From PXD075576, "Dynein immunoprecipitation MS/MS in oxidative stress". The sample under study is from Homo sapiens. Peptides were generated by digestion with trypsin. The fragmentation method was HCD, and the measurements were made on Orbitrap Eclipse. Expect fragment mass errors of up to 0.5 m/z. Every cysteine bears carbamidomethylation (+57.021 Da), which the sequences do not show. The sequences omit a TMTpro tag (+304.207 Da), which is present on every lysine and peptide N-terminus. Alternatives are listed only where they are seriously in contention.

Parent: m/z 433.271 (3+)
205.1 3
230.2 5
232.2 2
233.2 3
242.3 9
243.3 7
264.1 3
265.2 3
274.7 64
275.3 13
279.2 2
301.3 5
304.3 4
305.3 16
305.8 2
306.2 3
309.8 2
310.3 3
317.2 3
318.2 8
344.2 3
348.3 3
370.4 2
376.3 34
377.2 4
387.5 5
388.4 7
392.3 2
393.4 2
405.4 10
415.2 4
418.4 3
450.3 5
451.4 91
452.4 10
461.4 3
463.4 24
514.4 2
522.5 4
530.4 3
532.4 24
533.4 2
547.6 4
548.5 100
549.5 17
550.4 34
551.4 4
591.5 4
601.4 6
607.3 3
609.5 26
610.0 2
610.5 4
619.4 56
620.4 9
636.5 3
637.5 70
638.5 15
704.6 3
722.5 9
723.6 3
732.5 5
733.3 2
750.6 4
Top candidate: ASSSLPK
Certainty: secure
Modifications: only the fixed ones
Formula: C45[13C]14H102N10[15N]4O17
Share of listed intensity explained: 72%
Backbone bonds with an ion: 6 of 6
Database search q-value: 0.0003
Observed mass: 1296.791 Da
What each peak is:
mz,ion
548.5,y2
451.4,y1
637.5,b4
274.7,y2 2+
619.4,b4-H2O
550.4,b3
376.3,b1
532.4,b3-H2O
463.4,b2
549.5,y2 isotope
638.5,b4 isotope
452.4,y1 isotope
620.4,b4-H2O isotope
750.6,b5
551.4,b3 isotope
377.2,b1 isotope
348.3,a1
530.4,y2-H2O
418.4,y5 2+
533.4,b3-H2O isotope